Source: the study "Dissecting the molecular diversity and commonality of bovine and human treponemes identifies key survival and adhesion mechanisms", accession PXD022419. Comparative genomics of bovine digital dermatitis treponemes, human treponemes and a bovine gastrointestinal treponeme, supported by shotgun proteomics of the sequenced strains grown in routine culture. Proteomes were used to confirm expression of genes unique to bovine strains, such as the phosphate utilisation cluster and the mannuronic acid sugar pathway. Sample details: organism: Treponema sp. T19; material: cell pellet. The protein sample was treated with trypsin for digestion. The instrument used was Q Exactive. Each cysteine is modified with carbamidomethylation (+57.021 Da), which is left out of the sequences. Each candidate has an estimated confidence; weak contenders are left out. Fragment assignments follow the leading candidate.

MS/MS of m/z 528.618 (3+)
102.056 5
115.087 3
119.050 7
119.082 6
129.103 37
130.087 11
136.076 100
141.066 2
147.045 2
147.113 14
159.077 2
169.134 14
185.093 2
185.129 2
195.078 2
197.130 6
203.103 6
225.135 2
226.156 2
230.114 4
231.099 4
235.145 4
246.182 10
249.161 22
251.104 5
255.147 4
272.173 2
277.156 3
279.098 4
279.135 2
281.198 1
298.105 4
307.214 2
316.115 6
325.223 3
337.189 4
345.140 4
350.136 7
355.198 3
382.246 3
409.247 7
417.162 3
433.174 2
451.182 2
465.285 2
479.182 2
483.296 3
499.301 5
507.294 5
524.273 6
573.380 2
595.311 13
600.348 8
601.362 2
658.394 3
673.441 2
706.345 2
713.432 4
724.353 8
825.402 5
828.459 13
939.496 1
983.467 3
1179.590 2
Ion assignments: y1 at 147.113, y2 at 246.182, y3 at 409.247, y4 at 524.273, y5 at 595.311, y6 at 724.353, y7 at 825.402, y9 at 983.467, y11 at 1179.590, b2 at 277.156, b6 at 658.394, y1-H2O at 129.103, y1-NH3 at 130.087, y6-H2O at 706.345, a2 at 249.161, internal GT-H2O at 141.066, internal GT at 159.077, internal PV-CO at 169.134, internal TT-H2O at 185.093, internal PV at 197.130, internal TT at 203.103, internal KP at 226.156, internal TE at 231.099, internal DY-CO at 251.104, internal DY at 279.098, internal EAD-H2O at 298.105, internal EAD at 316.115, internal KPV at 325.223, internal ADY at 350.136, internal PVGT at 355.198, internal KPVG at 382.246, internal TEAD at 417.162, internal EADY at 479.182, imm. E at 102.056, imm. Y at 136.076
Proposed sequence: YLKPVGTTEADYVK (99%)
Modifications: none
Molecular formula: C73H114N16O23
Calculated mass: 1582.8243 Da
Explained intensity: 76%
Bonds covered: 11 of 13
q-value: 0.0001
Neutral mass: 1582.832 Da
Stretches of unproven order: Y1-L2, P4-V5
Another precursor seems to contribute: TQDITGGLPR/2 at m/z 529.29, with b2 at 230.114, y2 at 272.173, b3 at 345.140, y5 at 499.301, y6 at 600.348, y7 at 713.432, y8 at 828.459